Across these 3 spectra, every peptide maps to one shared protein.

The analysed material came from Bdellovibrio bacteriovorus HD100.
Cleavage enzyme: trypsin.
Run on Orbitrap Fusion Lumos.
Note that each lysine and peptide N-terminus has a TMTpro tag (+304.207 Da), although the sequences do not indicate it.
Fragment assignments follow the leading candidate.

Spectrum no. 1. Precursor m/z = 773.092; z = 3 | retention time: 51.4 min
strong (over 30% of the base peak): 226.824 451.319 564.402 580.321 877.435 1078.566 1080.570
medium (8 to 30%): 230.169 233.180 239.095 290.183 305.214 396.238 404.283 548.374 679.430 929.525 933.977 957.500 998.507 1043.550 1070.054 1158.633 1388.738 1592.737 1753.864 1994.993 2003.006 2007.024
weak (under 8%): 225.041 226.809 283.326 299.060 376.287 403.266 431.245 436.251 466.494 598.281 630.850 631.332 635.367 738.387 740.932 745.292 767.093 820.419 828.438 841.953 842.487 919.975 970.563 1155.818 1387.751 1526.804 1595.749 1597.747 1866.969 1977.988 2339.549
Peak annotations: 305.214 is whole tag; 376.287 is a1; 396.238 is b5(2+); 404.283 is b1; 436.251 is b6-17(2+); 451.319 is y1; 564.402 is y2; 580.321 is b9(2+); 598.281 is int(PVGDTQ); 630.850 is b10(2+); 635.367 is b4; 679.430 is y3; 738.387 is b12(2+); 767.093 is precursor-18(3+); 841.953 is y12(2+); 842.487 is y4; 877.435 is b14(2+); 929.525 is y5; 933.977 is b15(2+); 957.500 is y15(2+); 970.563 is b7-17; 1158.633 is y7; 1388.738 is b11; 1526.804 is y11; 1753.864 is b14
Plausible peptides:
* VSGSRPVGDTQSYDIK - 99%

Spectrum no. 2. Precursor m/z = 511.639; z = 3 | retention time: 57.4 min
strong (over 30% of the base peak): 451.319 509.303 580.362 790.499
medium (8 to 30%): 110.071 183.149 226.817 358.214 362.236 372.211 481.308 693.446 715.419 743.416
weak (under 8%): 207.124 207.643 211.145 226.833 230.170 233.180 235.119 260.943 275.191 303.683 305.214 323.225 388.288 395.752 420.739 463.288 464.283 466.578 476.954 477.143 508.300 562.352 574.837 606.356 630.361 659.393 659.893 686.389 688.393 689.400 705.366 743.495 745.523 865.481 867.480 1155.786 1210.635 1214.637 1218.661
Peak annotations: 110.071 is immonium H; 183.149 is int(PL-28); 207.124 is int(PH-28); 211.145 is int(PL); 235.119 is int(PH); 305.214 is whole tag; 362.236 is b1; 372.211 is b4(2+); 395.752 is y4(2+); 420.739 is b5(2+); 451.319 is y1; 464.283 is y5(2+); 481.308 is a2; 509.303 is b2; 562.352 is y2-18; 580.362 is y2; 606.356 is b3; 693.446 is y3; 715.419 is a4; 743.416 is b4; 790.499 is y4
Plausible peptides:
* GFPHPLEK - 99%

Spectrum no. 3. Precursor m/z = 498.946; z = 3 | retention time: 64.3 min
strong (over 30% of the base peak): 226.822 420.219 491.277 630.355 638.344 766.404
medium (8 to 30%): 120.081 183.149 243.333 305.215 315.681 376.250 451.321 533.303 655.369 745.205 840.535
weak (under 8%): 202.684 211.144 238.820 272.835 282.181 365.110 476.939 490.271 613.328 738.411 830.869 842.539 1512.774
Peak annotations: 120.081 is immonium F; 183.149 is int(PI-28); 211.144 is int(PI); 282.181 is int(PIA); 305.215 is whole tag; 315.681 is y6(2+); 376.250 is b1; 420.219 is y4; 491.277 is b2; 533.303 is y5; 613.328 is y6-17; 630.355 is y6; 638.344 is b3; 738.411 is a4; 766.404 is b4
Plausible peptides:
* ADFQVPIASSR - 99%

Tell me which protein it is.
Translocation and assembly module TamB C-terminal domain-containing protein (Bd2494, Q6MKB2).

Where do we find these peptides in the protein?
ADFQVPIASSR (760-770), GFPHPLEK (936-943), VSGSRPVGDTQSYDIK (1259-1274).

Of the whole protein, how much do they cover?
The covered part amounts to 35 of 1322 residues (3%).